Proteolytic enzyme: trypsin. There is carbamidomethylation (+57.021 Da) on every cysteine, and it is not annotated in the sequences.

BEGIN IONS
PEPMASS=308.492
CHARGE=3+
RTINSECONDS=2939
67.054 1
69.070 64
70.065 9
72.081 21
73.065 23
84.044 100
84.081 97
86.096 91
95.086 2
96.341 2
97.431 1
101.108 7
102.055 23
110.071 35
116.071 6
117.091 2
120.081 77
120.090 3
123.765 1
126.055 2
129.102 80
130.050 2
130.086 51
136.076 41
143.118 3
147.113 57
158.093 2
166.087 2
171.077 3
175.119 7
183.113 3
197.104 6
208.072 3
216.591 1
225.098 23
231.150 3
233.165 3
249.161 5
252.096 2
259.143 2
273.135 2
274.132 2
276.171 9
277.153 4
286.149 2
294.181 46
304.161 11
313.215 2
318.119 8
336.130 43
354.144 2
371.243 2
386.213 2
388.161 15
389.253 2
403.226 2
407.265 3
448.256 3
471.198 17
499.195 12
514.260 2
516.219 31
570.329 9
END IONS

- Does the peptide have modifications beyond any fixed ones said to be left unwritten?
  No, nothing to report.

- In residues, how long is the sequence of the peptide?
  7 residues long.

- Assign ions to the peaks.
  - 147.113: y(1)
- 294.181: y(2)
- 407.265: y(3)
- 570.329: y(4)
- 354.144: b(3)
- 129.102: y(1)-H2O
- 130.086: y(1)-NH3
- 276.171: y(2)-H2O
- 277.153: y(2)-NH3
- 389.253: y(3)-H2O
- 336.130: b(3)-H2O
- 499.195: b(4)-H2O
- 102.055: a(1)
- 197.104: internal SH-CO
- 225.098: internal SH
- 388.161: internal SHY
- 84.044: Imm-E-H2O
- 84.081: Imm-K-NH3
- 86.096: Imm-L/I
- 101.108: Imm-K
- 110.071: Imm-H
- 120.081: Imm-F
- 136.076: Imm-Y

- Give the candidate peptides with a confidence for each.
  ESHYIFK (95%)

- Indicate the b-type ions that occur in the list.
  b3.

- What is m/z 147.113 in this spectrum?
  The peak at m/z 147.113 is assigned to y(1), which represents the last residue (K), charge 1+.

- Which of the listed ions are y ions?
  y1, y2, y3 and y4.